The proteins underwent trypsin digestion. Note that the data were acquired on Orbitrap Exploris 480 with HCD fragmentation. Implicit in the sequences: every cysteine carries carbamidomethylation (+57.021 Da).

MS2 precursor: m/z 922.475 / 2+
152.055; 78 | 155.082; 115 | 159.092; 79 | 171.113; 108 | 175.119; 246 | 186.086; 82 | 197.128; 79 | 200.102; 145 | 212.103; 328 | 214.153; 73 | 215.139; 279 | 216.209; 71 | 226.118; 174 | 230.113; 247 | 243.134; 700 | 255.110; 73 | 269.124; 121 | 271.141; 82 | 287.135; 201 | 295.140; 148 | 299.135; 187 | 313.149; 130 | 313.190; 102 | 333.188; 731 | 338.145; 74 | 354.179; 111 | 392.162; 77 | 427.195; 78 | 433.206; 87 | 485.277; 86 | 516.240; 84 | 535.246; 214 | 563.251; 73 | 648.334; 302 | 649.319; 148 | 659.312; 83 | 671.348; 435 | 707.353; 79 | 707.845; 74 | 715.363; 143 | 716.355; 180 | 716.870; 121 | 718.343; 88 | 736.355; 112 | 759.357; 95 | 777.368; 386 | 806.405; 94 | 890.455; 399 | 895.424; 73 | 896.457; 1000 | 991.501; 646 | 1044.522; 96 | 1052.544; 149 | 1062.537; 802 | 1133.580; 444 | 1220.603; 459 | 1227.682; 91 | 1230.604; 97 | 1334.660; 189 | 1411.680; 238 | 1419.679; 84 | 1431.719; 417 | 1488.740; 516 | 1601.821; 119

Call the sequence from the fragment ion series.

With a charge of 2+, the precursor at m/z 922.475 amounts to 1842.935 Da as a neutral molecule.

y series | from C-terminus | start H2O + H+ (19.018):
y1 175.119: +156.101 = R
y3 333.188: +158.069 = a gap that fits A + S, or G + T (order open)
y5 535.246: +202.058 = a gap that fits A + M, or D + S (order open)
y6 648.334: +113.088 = L/I
y7 777.368: +129.034 = E
y8 890.455: +113.087 = L/I
y9 991.501: +101.046 = T
y10 1062.537: +71.036 = A
y11 1133.580: +71.043 = A
y12 1220.603: +87.023 = S
y13 1334.660: +114.057 = N
y14 1431.719: +97.059 = P
y15 1488.740: +57.021 = G
y16 1601.821: +113.081 = L/I
Difference between MH+ and the last y ion: 242.12 = a gap that fits E + L/I, or K + N (order open)

These singly charged ions give only part of the sequence: [242.12]LGPNSAATLEL[202.058][158.069]R. Any L could be I.

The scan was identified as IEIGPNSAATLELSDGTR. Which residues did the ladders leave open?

- IE: calculated 242.127, observed 242.12
- SD: calculated 202.059, observed 202.058
- GT: calculated 158.069, observed 158.069
Total: 1842.932 Da calculated, 1842.935 Da from the precursor.

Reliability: 99%
Marked peaks: 175.119 y1; 333.188 y3; 535.246 y5; 648.334 y6; 777.368 y7; 890.455 y8; 991.501 y9; 1062.537 y10; 1133.580 y11; 1220.603 y12; 1334.660 y13; 1431.719 y14; 716.355 y14²⁺; 1488.740 y15; 1601.821 y16; 243.134 b2; 759.357 y7-H2O; 1044.522 y10-H2O; 659.312 y13-NH3²⁺; 707.353 y14-H2O²⁺; 707.845 y14-NH3²⁺; 736.355 y15-NH3²⁺; 215.139 a2; 155.082 GP internal; 171.113 IG internal; 212.103 PN internal; 269.124 GPN internal; 299.135 PNS internal
Further peaks fit a co-eluting peptide: TQGIFTQQGSQSASQGSTVAPSQPMMGVPQPSSQPR/4 at m/z 922.69, with 230.113 b2; 287.135 b3; 671.348 y6; 896.457 y8; 1052.544 y10; 1411.680 y13